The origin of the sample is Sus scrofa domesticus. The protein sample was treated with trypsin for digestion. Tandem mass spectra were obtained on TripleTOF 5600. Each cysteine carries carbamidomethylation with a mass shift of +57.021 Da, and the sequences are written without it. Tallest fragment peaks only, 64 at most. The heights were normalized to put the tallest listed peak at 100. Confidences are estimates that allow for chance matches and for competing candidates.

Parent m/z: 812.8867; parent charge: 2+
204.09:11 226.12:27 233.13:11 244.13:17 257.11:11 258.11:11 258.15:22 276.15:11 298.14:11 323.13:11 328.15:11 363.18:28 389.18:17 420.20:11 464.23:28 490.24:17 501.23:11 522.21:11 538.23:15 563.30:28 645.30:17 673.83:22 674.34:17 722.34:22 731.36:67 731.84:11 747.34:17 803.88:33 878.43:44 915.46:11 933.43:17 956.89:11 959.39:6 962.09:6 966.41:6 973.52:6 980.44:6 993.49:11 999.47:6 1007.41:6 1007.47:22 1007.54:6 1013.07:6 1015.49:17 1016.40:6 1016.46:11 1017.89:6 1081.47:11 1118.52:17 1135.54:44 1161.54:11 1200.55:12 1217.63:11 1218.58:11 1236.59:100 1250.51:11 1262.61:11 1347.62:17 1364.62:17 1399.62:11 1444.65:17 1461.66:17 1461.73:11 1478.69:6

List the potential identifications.
YPQTQESVEVTSEK [confident]

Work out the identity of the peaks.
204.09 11 ?
226.12 27 PQ internal
233.13 11 ?
244.13 17 ?
257.11 11 ?
258.11 11 QE internal
258.15 22 y(2)-H2O
276.15 11 ?
298.14 11 ?
323.13 11 ?
328.15 11 ?
363.18 28 ?
389.18 17 b(3)
420.20 11 ?
464.23 28 y(4)
490.24 17 b(4)
501.23 11 ?
522.21 11 ?
538.23 15 ?
563.30 28 y(5)
645.30 17 ?
673.83 22 y(12)-H2O²⁺
674.34 17 y(6)-H2O
722.34 22 y(13)-H2O²⁺
731.36 67 y(13)²⁺
731.84 11 ?
747.34 17 b(6)
803.88 33 p-H2O²⁺
878.43 44 y(8)
915.46 11 ?
933.43 17 b(8)
956.89 11 ?
959.39 6 ?
962.09 6 ?
966.41 6 ?
973.52 6 ?
980.44 6 ?
993.49 11 ?
999.47 6 ?
1007.41 6 ?
1007.47 22 y(9)
1007.54 6 ?
1013.07 6 ?
1015.49 17 ?
1016.40 6 ?
1016.46 11 ?
1017.89 6 ?
1081.47 11 ?
1118.52 17 y(10)-NH3
1135.54 44 y(10)
1161.54 11 b(10)
1200.55 12 ?
1217.63 11 ?
1218.58 11 y(11)-H2O
1236.59 100 y(11)
1250.51 11 ?
1262.61 11 b(11)
1347.62 17 y(12)-NH3
1364.62 17 ?
1399.62 11 ?
1444.65 17 y(13)-NH3
1461.66 17 b(13)-NH3
1461.73 11 y(13)
1478.69 6 b(13)